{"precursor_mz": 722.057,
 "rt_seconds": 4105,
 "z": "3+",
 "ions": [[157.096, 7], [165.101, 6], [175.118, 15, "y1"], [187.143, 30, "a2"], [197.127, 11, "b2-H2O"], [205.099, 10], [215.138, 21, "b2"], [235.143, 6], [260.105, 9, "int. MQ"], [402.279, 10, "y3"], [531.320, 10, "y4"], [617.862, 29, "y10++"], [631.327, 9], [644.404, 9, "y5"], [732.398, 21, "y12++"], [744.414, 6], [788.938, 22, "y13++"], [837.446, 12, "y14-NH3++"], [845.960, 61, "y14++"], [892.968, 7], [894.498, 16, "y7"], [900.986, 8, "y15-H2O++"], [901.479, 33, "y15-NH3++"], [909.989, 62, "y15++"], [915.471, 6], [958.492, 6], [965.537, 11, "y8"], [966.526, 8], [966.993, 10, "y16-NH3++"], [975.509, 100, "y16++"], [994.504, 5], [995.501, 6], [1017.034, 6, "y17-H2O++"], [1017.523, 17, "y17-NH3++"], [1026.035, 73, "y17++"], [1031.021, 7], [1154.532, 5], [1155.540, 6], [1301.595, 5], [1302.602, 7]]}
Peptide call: ITMQNLNDRLASYLEKVR
Reliability: almost certain
Could also be: nothing close
Calculated monoisotopic mass: 2163.1470 Da
Bond coverage: 13 of 17
Protein: Keratin, type I cytoskeletal 13 (KRT13, P13646)
Position in protein: 106-123
Organism: Homo sapiens
Observed mass: 2163.149 Da
Residues whose order the peaks leave open: N7-D8, R9-L10, S12-Y13, K16-V17

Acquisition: The sample is from Homo sapiens. Proteolytic enzyme: trypsin. Note that fragmentation was by HCD.